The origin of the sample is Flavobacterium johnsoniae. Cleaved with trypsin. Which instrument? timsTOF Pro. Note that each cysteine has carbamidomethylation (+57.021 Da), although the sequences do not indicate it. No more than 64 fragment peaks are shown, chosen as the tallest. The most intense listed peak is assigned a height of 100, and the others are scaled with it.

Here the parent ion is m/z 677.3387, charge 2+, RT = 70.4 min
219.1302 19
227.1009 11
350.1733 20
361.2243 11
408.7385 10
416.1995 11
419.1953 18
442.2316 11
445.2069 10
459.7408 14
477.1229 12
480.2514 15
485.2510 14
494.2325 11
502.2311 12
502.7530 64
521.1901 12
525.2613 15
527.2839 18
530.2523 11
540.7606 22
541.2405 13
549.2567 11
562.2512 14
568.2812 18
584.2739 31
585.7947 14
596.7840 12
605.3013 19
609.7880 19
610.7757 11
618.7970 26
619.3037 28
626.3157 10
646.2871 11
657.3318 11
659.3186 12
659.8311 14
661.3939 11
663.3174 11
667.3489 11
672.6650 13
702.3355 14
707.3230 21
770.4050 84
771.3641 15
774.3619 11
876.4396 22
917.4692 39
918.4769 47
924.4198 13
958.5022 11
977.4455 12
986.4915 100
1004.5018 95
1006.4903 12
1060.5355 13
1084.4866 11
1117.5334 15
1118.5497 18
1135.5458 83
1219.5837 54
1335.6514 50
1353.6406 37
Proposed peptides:
1. KSPETNLFSMTV 99%
PTMs: none
Elemental formula: C59H96N14O20S
Theoretical neutral mass: 1352.6646 Da
Error: -1.3 ppm
Matched intensity: 53%
Backbone bonds with an ion: 7 of 11
Measured neutral mass: 1352.663 Da
Fragment ions: b9-H2O = 986.49; b9 = 1004.50; b7 = 770.41; b10 = 1135.55; b9++ = 502.75; b11-NH3 = 1219.58; b8 = 917.47; y5 = 584.27; b11++ isotope = 619.30; b11++ = 618.80; y3 = 350.17; b11-H2O++ = 609.79; y2 = 219.13; b10++ = 568.28; y4-H2O = 419.20; b5-H2O = 525.26; b10-H2O = 1117.53; int. PE = 227.10; b4 = 442.23; b6 = 657.33